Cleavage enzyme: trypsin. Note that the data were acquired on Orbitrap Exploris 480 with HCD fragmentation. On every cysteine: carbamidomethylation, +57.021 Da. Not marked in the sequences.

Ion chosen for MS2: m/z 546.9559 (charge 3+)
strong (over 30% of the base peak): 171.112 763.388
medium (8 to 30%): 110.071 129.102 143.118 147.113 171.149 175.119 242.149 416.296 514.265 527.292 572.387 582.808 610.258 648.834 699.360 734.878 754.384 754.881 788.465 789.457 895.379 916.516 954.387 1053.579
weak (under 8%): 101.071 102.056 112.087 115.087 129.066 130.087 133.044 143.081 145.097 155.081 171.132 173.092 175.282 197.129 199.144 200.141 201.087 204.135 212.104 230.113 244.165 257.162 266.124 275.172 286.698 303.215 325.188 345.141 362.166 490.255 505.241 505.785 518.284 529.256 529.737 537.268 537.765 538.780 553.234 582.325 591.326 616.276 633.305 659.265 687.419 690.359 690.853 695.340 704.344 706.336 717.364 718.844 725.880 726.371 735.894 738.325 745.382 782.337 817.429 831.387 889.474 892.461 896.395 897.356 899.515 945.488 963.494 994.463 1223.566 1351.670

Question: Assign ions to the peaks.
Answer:
ion	m/z
y(1)	175.119
y(2)	303.215
y(3)	416.296
y(5)	572.387
y(5)^2+	286.698
y(6)	687.419
y(7)	788.465
y(8)	916.516
y(9)	1053.579
y(9)^2+	527.292
y(10)^2+	591.326
y(11)^2+	648.834
y(12)^2+	699.360
y(13)^2+	734.878
y(13)^3+	490.255
y(14)^2+	763.388
b(2)	171.112
b(3)	242.149
b(12)	1223.566
y(3)-17^2+	200.141
y(9)-18^2+	518.284
y(10)-17^2+	582.808
y(12)-18^2+	690.359
y(12)-17^2+	690.853
y(13)-18^2+	725.880
y(13)-17^2+	726.371
y(14)-18^2+	754.384
y(14)-17^2+	754.881
b(4)-18	325.188
a(2)	143.118
int GA	129.066
int AT-28	145.097
int AT-18	155.081
int AT	173.092
int QT-18	212.104
int QT	230.113
int QH	266.124
int TDQ	345.141
imm. Q	101.071
imm. H	110.071
imm. R-17	112.087

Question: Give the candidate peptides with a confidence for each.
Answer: LGATDQHQTDGVIKR
Estimated confidence: almost certain, 99%